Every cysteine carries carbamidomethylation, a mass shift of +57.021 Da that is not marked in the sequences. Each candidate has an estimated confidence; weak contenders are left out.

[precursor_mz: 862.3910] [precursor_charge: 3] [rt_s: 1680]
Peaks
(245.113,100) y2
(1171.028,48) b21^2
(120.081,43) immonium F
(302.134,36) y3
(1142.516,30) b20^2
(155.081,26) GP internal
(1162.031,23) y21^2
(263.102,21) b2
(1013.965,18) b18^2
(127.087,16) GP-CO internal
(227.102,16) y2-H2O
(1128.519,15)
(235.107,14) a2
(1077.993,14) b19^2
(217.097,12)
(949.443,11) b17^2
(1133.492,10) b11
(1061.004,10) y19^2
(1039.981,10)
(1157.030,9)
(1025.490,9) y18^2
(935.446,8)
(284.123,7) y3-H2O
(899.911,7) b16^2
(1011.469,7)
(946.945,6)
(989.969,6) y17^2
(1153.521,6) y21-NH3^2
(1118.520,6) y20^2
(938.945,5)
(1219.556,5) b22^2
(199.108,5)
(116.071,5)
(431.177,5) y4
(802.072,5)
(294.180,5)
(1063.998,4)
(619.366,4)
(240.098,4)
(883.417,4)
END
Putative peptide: FDSDAASPRGEPREPWVEQEGPE
ID confidence: 99%
Mass error: +1.8 ppm | Matched intensity: 82% | Bond coverage: 13 of 22

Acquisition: Sample source (organism): Homo sapiens. Sample conditions: material: urine; clinical group: healthy; extract: endogenous peptide fraction (ultrafiltrate); fraction: fraction 7-9; method: LC-MS/MS, Q Exactive. Peptide fragmentation: HCD.